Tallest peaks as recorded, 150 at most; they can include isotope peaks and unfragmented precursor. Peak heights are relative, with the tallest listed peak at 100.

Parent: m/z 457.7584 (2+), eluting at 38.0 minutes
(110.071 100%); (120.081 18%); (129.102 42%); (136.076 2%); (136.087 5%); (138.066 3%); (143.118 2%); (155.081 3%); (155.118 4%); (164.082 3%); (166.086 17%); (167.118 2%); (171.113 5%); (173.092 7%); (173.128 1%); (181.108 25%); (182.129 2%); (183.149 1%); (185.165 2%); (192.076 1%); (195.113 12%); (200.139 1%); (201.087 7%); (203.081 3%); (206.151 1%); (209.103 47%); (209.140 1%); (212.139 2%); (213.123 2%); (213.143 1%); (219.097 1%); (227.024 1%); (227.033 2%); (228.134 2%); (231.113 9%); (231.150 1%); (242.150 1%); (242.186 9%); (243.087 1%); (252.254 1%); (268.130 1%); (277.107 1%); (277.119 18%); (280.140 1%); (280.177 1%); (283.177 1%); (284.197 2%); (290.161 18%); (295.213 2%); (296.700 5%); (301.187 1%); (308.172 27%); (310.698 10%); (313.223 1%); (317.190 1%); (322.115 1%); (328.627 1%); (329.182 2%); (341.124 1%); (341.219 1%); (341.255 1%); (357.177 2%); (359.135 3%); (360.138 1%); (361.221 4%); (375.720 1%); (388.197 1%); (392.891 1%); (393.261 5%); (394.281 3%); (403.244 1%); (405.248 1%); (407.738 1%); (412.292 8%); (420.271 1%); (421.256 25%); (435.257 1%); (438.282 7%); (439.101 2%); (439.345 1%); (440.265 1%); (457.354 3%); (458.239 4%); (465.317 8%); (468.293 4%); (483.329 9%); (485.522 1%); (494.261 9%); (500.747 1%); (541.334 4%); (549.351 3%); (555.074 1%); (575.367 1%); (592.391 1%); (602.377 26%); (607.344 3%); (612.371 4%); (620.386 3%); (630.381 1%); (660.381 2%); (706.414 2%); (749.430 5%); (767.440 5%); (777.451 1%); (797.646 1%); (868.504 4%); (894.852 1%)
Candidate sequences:
* HAVLKAEF (99%)
Molecular formula: C43H67N11O11; Calculated mass: 913.5022 Da; Error: +0.1 ppm; Share of listed intensity explained: 65%; Cleavages seen: 7 of 7; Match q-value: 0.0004; From protein: Cullin-4A (CUL4A, Q13619); Observed mass: 913.502 Da
Peaks accounted for:
110.071  H immonium
120.081  F immonium
143.118  internal-AV-CO
166.086  y1
171.113  internal-AV
173.092  internal-AE-CO
181.108  a2
200.139  internal-KA
201.087  internal-AE
209.103  b2
242.186  internal-LK
277.119  y2-H2O
280.177  a3
284.197  internal-AVL
290.161  b3-H2O
308.172  b3
310.698  b6^2
313.223  internal-LKA
329.182  internal-KAE
341.255  internal-VLK
393.261  a4
403.244  b4-H2O
412.292  internal-AVLK
421.256  b4
494.261  y4
549.351  b5
592.391  a6
602.377  b6-H2O
607.344  y5
620.386  b6
706.414  y6
749.430  b7
777.451  y7

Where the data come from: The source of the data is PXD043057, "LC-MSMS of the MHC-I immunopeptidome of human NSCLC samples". Sample: Homo sapiens. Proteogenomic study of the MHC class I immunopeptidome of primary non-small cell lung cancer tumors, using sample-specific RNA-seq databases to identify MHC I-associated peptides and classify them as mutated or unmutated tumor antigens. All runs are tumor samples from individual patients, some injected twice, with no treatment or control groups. Sample details: material: lung tumor tissue; clinical group: non-small cell lung carcinoma; extract: MHC class I immunoprecipitation (W6/32), eluted peptides. Digestion protocol: none (no protease). Instrument of acquisition: orbitrap.